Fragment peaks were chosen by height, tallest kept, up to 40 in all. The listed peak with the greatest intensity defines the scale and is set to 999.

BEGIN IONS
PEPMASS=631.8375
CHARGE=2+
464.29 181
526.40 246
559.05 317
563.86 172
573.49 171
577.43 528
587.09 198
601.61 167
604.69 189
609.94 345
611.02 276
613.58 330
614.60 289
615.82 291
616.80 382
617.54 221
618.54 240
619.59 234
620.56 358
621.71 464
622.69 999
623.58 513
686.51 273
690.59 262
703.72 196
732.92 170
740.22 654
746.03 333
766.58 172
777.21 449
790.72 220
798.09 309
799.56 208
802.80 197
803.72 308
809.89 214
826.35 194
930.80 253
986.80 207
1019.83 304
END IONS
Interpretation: SGVSELLIMDAK
Probability correct: 0.99
Theoretical neutral mass: 1261.6588 Da | Intensity explained: 29% | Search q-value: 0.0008 | Observed mass: 1261.660 Da | Residues the ladder does not order: S1-V3, S4-E5, D10-K12
Assigned peaks: parent-H2O++ 622.69; y5 577.43; y7 803.72; y9 1019.83; b7 686.51; y6 690.59; b9 930.80; b8 799.56; y4 464.29; b6 573.49

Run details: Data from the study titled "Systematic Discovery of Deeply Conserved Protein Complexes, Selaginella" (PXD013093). The sample is from Selaginella moellendorffii. Sample details: run type: fraction series; material: green tissue; extract: native protein extract, size exclusion chromatography; fraction: SEC fraction 04. Protein digestion was performed with trypsin. These spectra were measured on Orbitrap Fusion Lumos. Fragments were measured at unit resolution, so match them within 0.5 m/z.